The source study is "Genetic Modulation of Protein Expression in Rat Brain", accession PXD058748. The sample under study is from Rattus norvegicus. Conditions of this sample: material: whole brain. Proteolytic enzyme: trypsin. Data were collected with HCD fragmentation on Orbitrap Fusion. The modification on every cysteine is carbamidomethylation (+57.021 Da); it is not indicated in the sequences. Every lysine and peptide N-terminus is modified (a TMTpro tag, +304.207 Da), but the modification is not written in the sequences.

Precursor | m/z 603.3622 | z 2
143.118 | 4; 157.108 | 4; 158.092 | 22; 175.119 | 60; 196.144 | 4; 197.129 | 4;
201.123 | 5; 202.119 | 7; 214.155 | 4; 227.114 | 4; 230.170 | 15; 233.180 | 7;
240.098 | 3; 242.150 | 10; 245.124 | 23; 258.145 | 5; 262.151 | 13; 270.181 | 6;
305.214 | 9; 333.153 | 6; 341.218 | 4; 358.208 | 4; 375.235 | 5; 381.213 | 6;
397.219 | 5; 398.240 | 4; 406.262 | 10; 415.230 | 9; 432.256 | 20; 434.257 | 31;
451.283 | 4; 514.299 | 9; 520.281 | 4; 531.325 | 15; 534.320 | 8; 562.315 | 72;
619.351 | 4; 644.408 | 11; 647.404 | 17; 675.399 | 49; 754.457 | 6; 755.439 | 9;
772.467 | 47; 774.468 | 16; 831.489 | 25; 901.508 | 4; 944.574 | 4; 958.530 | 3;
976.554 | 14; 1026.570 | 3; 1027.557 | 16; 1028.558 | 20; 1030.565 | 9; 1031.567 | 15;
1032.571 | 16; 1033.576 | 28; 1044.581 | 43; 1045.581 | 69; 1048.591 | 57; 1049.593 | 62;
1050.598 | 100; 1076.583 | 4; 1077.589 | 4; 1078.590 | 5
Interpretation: EQIVGISR
Estimated confidence: 85%
Next best: EQIVGLSR (prob. 10%)
Mass alone cannot separate the I and L versions.
Modified residues: only the fixed ones | Chemical formula: C46[13C]7H93N13[15N]2O16 | Intensity explained: 49% | Bonds covered: 7 of 7 | Measured neutral mass: 1204.710 Da
Interpreted peaks for the leading candidate: 562.315 (b2), 175.119 (y1), 675.399 (b3), 772.467 (y7), 434.257 (b1), 831.489 (b5), 245.124 (y2-17), 158.092 (y1-17), 432.256 (y4), 647.404 (a3), 774.468 (b4), 531.325 (y5), 262.151 (y2), 644.408 (y6), 406.262 (a1), 242.150 (int(QI)), 415.230 (y4-17), 305.214 (tag ion), 514.299 (y5-17), 755.439 (y7-17), 534.320 (a2), 754.457 (y7-18), 270.181 (int(IVG)), 201.123 (int(IS)), 375.235 (y3), 258.145 (int(GIS)), 341.218 (int(QIV)), 398.240 (int(QIVG)), 214.155 (int(QI-28)), 358.208 (y3-17), 944.574 (b6), 157.108 (y1-18)